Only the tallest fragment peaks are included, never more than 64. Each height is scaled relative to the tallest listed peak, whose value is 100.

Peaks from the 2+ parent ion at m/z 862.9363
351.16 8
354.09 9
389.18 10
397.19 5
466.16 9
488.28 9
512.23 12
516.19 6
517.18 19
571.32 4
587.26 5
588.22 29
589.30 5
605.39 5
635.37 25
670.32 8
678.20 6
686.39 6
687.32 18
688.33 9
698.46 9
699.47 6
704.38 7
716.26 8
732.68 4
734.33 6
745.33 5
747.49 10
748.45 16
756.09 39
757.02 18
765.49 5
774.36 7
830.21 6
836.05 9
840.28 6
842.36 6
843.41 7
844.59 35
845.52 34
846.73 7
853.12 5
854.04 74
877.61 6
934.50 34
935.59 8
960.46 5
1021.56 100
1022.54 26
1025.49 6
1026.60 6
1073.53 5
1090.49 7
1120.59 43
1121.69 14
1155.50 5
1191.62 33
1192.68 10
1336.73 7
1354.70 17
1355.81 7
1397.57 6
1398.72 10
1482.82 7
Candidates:
* QNQYAVSGEIFVVDR (0.99)
Elemental formula: C76H117N21O25
Monoisotopic mass: 1723.8529 Da
Error: +3.0 ppm
Explained intensity: 65%
Bond coverage: 11 of 14
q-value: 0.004
Organism: Homo sapiens
Neutral mass: 1723.858 Da
Specificity: one end was not made by the enzyme
Residues whose order the peaks leave open: Q1-N2, V13-R15
Peak labels:
ion	m/z
b(3)-NH3	354.09
y(3)	389.18
y(4)	488.28
b(4)-H2O	516.19
b(4)-NH3	517.18
b(5)-H2O	587.26
b(5)-NH3	588.22
b(5)-NH3 13C	589.30
b(5)	605.39
y(5)	635.37
b(6)-H2O	686.39
b(6)-NH3	687.32
b(6)-NH3 13C	688.33
b(6)	704.38
y(6)	748.45
b(7)-NH3	774.36
p-H2O^2	854.04
y(7)	877.61
y(8)	934.50
y(8) 13C	935.59
b(9)-NH3	960.46
y(9)	1021.56
y(9) 13C	1022.54
b(10)-NH3	1073.53
b(10)	1090.49
y(10)	1120.59
y(10) 13C	1121.69
y(11)	1191.62
y(11) 13C	1192.68
y(12)	1354.70
y(12) 13C	1355.81
y(13)	1482.82

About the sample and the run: Sample from Homo sapiens. In vitro kinase assay, SDS-PAGE, TOP2B band excised; in-gel reduction (TCEP), alkylation (iodoacetamide), trypsin digestion; nano C18 LC, 60 min gradient; LTQ-Orbitrap Velos Pro, positive mode, top-10 data-dependent CID; Mascot phosphosite search. Experimental condition: strain: HEK293 (protein source); material: recombinant deubiquitinated TOP2B protein, gel band; treatment: none (ERK storage buffer); method: nano C18 LC-MS/MS, LTQ-Orbitrap Velos Pro, CID top-10. Proteins were subjected to digestion with trypsin. Dissociation method: CID. Fragments were measured at unit resolution, so match them within 0.5 m/z.